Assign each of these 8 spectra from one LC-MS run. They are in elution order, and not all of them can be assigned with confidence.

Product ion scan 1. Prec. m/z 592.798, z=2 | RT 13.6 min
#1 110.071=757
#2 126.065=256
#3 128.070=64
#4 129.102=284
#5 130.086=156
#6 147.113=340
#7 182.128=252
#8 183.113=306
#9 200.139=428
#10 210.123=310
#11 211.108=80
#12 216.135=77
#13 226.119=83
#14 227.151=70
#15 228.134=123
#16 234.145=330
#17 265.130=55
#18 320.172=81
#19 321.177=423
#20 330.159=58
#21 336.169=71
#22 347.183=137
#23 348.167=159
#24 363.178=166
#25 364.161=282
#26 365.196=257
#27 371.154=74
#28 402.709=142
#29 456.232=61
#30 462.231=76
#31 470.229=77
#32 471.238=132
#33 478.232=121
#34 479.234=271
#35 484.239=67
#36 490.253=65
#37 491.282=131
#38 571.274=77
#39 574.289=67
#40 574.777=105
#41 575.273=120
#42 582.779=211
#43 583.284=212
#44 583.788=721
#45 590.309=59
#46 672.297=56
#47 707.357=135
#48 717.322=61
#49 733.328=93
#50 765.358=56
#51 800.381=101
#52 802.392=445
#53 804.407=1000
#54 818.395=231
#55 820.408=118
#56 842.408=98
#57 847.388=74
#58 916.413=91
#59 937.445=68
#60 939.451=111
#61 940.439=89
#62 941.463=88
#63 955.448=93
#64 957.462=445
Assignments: {"804.407": "y8", "110.071": "Imm-H", "583.788": "precursor-H2O++", "957.462": "y9", "200.139": "a2", "321.177": "y3", "147.113": "y1", "234.145": "y2", "210.123": "b2-H2O", "129.102": "y1-H2O", "364.161": "b3-NH3", "479.234": "y9++", "363.178": "b3-H2O", "130.086": "y1-NH3", "402.709": "y8++", "707.357": "y7", "491.282": "y5", "228.134": "b2", "939.451": "y9-H2O", "733.328": "b7-H2O", "940.439": "y9-NH3", "211.108": "b2-NH3", "470.229": "y9-H2O++", "216.135": "y2-H2O", "571.274": "int PDTGIS", "371.154": "int PDTG", "847.388": "b8-NH3", "484.239": "int PDTGI"}
Top candidate: QVH(+15.99)PDTGISSK
Probability: 60%
Alternatives: QVHP(+15.99)DTGISSK (prob. 10%); something unlisted (prob. 30%)
Neutral mass: 1183.581 Da

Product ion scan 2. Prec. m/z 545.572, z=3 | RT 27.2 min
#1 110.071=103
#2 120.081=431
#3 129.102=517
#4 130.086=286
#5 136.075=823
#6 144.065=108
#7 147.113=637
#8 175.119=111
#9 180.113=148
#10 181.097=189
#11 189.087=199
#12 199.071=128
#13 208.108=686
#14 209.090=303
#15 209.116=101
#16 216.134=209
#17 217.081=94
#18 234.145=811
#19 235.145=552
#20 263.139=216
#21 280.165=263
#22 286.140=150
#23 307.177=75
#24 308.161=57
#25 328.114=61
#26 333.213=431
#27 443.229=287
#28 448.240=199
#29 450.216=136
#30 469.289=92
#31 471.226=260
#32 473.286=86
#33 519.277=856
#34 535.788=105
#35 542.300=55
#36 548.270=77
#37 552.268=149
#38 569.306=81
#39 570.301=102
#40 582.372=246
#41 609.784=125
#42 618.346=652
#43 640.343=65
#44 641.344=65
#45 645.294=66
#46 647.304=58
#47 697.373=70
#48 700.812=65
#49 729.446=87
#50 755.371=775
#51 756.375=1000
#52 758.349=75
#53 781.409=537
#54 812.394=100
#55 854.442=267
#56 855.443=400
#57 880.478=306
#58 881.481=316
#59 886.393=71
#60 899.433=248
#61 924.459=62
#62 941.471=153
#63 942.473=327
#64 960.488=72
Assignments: {"120.081": "Imm-F", "899.433": "y8", "189.087": "a2", "552.268": "y10++", "450.216": "y8++", "199.071": "b2-H2O", "609.784": "y11++", "175.119": "y1", "110.071": "Imm-H", "812.394": "y7", "217.081": "b2", "473.286": "y4", "697.373": "y6", "645.294": "y12++", "700.812": "y13-H2O++", "328.114": "b3-H2O"}
Top candidate: DTEAN(+0.98)GFSDSHNALR
Probability: 90%
Alternatives: none in contention
Protein: Nuclear pore membrane glycoprotein 210 (Nup210, Q9QY81)
Neutral mass: 1633.694 Da

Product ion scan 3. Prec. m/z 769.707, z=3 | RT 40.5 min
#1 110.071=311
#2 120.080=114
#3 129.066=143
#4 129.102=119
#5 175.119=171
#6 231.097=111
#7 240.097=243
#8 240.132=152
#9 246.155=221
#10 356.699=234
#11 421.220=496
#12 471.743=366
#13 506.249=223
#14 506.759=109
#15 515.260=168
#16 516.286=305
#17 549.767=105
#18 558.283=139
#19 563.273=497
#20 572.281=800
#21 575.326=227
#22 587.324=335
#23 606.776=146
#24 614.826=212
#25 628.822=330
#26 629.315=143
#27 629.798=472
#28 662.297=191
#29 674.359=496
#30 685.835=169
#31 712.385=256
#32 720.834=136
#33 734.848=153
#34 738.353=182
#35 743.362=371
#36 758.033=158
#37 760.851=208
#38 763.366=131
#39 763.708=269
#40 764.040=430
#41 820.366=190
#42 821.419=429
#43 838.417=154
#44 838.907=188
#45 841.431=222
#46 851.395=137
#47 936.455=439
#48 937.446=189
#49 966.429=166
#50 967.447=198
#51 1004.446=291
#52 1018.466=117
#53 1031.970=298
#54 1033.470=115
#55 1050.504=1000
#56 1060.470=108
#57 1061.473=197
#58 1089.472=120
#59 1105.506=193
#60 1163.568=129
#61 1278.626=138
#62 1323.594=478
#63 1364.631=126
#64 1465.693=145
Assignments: {"1050.504": "y10", "572.281": "b10++", "563.273": "b10-H2O++", "421.220": "b7++", "674.359": "y7", "936.455": "y9", "764.040": "precursor-NH3+++ iso1", "821.419": "y8", "743.362": "b13++", "471.743": "b8++", "587.324": "y6", "628.822": "b11++", "110.071": "Imm-H", "516.286": "y5", "763.708": "precursor-NH3+++", "712.385": "b6", "356.699": "b6++", "575.326": "b5", "506.249": "b9-H2O++", "841.431": "b7", "175.119": "y1", "685.835": "b12++", "515.260": "b9++", "734.848": "b13-NH3++", "1465.693": "y14", "129.066": "int AG", "851.395": "b15-H2O++", "763.366": "precursor-H2O+++", "1163.568": "y11", "1364.631": "y13", "1033.470": "y10-NH3", "120.080": "Imm-F", "231.097": "int ET"}
Top candidate: RLTGFHETSNINDFSAGVANR at M+1
Probability: 90%
Alternatives: none in contention
Neutral mass: 2306.099 Da (M+1 peak)

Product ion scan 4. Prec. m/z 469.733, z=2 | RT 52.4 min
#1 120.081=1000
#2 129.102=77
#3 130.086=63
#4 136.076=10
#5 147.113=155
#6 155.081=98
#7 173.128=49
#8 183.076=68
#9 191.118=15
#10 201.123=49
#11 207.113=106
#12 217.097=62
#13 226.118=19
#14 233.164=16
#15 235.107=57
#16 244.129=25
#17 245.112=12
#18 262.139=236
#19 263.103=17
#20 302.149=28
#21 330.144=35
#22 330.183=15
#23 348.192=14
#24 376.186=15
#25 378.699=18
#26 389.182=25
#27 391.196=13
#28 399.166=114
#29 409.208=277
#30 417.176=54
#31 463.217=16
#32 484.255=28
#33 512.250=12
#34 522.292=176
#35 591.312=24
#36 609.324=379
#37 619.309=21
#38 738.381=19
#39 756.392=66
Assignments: {"120.081": "Imm-F", "609.324": "y5", "409.208": "y3", "262.139": "y2", "522.292": "y4", "147.113": "y1", "399.166": "b4-H2O", "207.113": "int FS-CO", "155.081": "a2", "129.102": "y1-H2O", "183.076": "b2", "756.392": "y6", "130.086": "y1-NH3", "217.097": "int FS-H2O", "235.107": "int FS", "417.176": "b4", "201.123": "int SL", "173.128": "int SL-CO", "330.144": "b3", "302.149": "a3", "389.182": "a4", "244.129": "y2-H2O", "591.312": "y5-H2O", "738.381": "y6-H2O", "378.699": "y6++", "263.103": "int FD", "463.217": "int SLFD", "330.183": "int FSL-H2O", "376.186": "int LFD", "348.192": "int FSL", "391.196": "y3-H2O", "245.112": "y2-NH3", "512.250": "b5-H2O"}
Top candidate: (-18.01)-EAFSLFDK
Probability: 75%
Alternatives: something unlisted (prob. 25%)
Neutral mass: 937.451 Da

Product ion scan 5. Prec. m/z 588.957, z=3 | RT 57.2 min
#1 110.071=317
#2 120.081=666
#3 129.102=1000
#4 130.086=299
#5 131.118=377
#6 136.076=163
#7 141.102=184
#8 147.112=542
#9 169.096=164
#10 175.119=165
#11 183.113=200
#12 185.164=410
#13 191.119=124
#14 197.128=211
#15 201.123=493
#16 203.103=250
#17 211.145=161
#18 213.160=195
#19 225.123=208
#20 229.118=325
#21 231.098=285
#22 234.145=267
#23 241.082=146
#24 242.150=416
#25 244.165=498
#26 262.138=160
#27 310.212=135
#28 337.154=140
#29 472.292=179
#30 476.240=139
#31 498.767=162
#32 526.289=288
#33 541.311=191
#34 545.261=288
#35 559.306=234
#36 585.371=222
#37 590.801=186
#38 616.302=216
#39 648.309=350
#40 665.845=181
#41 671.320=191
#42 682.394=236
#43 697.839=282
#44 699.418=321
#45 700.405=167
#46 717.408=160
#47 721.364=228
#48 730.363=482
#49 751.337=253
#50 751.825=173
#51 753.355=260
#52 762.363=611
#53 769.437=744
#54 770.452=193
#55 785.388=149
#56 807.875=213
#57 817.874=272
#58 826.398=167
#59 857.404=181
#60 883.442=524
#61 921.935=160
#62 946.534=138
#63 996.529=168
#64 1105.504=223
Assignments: {"129.102": "y1-H2O", "762.363": "y13++", "147.112": "y1", "730.363": "y13-CH4SO++", "242.150": "b2", "648.309": "y11++", "130.086": "y1-NH3", "697.839": "y12++", "817.874": "y14-NH3++", "234.145": "y2", "753.355": "y13-H2O++", "721.364": "y6", "225.123": "b2-NH3", "590.801": "y10++", "665.845": "y12-CH4SO++", "826.398": "y14++", "337.154": "y3"}
Top candidate: IQEVDAQM(+15.99)LRDICSK
Probability: 99%
Alternatives: none in contention
Protein: Cytochrome b-c1 complex subunit 1, mitochondrial (Uqcrc1, Q9CZ13)
Neutral mass: 1763.849 Da

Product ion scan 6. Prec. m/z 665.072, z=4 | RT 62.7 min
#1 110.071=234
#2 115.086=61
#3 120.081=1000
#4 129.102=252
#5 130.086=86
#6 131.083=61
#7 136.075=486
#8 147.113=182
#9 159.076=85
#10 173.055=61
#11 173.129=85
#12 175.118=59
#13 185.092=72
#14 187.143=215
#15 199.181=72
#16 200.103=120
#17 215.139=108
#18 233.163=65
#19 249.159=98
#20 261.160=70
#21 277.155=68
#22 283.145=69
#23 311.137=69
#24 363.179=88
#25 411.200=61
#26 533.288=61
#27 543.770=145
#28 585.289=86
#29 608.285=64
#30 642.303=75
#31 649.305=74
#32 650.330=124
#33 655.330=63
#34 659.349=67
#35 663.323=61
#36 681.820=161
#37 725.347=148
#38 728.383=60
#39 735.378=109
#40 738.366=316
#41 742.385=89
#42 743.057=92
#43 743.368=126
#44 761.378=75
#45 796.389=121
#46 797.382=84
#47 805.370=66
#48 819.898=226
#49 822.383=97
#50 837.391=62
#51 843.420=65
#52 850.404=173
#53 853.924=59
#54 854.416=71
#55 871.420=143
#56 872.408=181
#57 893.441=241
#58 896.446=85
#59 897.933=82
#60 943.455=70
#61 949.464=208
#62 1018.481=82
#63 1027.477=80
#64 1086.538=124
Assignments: {"120.081": "Imm-F", "136.075": "Imm-Y", "738.366": "y12++", "129.102": "y1-H2O", "893.441": "y14++", "110.071": "Imm-H", "819.898": "y13++", "949.464": "y8", "147.113": "y1", "850.404": "y7", "681.820": "y11++", "725.347": "b8-H2O", "543.770": "y9++", "871.420": "b9", "743.368": "b8", "1086.538": "y9", "200.103": "int AQ", "735.378": "y6", "130.086": "y1-NH3", "585.289": "b6", "159.076": "int TG", "1018.481": "b10", "1027.477": "y17-H2O++", "642.303": "b7", "185.092": "int PS", "854.416": "b15++", "261.160": "int LF", "311.137": "int FY", "283.145": "int FY-CO", "277.155": "y2-NH3", "843.420": "a9", "233.163": "int LF-CO", "608.285": "y10++", "131.083": "int TG-CO"}
Top candidate: LPSTGEGTQFYLFEHVDNAQQFK at M+1
Probability: 99%
Alternatives: none in contention
Protein: Heme oxygenase 2 (Hmox2, O70252)
Neutral mass: 2656.259 Da (M+1 peak)

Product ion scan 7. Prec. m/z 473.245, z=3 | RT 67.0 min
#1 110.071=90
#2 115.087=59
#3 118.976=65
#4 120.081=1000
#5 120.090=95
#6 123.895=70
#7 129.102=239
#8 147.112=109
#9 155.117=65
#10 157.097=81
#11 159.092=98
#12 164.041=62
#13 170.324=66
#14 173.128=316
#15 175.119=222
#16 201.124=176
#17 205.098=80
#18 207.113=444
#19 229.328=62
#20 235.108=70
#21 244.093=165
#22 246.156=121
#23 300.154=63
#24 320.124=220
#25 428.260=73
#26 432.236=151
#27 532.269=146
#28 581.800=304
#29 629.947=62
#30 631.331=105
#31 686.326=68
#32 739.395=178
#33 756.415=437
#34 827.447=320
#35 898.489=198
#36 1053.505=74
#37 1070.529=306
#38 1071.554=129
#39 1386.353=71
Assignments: {"120.081": "Imm-F", "207.113": "int SF-CO", "756.415": "y6", "827.447": "y7", "173.128": "a2", "1070.529": "y10", "175.119": "y1", "320.124": "int FGD", "898.489": "y8", "739.395": "y6-NH3", "201.124": "b2", "244.093": "int GDA", "432.236": "y3", "246.156": "y2", "159.092": "Imm-W", "205.098": "int FG", "1053.505": "y10-NH3", "235.108": "int SF"}
Top candidate: LSFGDAAQT(-18.01)LWAR
Probability: 85%
Alternatives: something unlisted (prob. 15%)
Neutral mass: 1416.713 Da

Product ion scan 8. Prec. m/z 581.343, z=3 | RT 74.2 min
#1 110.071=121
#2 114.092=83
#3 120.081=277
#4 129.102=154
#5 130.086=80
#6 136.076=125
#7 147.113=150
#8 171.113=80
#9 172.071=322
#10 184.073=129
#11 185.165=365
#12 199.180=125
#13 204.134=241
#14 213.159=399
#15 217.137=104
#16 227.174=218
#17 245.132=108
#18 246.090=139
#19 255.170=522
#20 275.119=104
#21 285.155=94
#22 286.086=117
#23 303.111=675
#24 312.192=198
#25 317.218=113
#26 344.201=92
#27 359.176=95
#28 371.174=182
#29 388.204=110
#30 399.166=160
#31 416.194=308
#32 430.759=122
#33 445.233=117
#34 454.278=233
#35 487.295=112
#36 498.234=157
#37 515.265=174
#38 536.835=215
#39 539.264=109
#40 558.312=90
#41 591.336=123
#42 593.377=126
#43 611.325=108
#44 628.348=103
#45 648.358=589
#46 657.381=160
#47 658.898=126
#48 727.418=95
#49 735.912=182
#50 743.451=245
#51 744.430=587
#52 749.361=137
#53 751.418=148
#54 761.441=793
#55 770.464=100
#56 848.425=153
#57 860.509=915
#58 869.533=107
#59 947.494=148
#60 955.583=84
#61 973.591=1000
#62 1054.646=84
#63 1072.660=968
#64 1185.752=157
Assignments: no assignments
Top candidate: unknown
Neutral mass: 1741.007 Da

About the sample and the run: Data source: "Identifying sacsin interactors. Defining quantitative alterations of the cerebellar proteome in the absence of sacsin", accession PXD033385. The study's record names Homo sapiens and Mus musculus. The sample: strain: C57BL/6; material: cerebellum; genotype: wild type; extract: whole tissue lysate (8 M urea); method: Orbitrap Exploris 480. Protease used: trypsin. How were the ions fragmented? By HCD.